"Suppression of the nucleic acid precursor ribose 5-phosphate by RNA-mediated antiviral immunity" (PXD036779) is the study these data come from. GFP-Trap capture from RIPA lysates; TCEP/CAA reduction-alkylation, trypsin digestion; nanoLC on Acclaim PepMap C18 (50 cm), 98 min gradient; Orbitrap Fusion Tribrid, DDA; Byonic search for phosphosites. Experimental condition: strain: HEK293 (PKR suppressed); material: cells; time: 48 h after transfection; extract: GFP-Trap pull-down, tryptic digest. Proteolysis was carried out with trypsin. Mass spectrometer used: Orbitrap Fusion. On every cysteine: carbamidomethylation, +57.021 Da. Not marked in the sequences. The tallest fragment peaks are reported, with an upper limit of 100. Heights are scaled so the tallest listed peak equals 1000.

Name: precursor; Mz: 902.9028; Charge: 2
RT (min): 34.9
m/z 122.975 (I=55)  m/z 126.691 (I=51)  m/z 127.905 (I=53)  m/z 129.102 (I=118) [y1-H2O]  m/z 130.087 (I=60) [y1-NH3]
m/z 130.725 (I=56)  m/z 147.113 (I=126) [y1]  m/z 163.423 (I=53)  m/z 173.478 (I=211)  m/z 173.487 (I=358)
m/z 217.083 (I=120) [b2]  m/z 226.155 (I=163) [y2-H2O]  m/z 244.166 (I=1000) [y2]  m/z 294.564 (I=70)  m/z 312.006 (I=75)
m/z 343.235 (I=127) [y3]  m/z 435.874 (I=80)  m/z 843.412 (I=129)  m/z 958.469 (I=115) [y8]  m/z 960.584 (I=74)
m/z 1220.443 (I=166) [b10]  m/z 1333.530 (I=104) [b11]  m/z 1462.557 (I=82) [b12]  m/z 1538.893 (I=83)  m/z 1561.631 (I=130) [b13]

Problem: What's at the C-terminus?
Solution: That is lysine (K).

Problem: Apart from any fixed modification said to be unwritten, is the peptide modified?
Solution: Negative.

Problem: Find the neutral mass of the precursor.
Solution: That works out to 1803.791 Da: (m/z − 1.00728) × 2.

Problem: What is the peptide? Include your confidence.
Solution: SEEDEEKEEDIEVPK
ID confidence: 99%
Alternatives: none close

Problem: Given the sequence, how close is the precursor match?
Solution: +0.7 ppm, based on a calculated m/z of 902.9022.

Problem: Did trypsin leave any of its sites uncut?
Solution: 1 left uncut: after K7.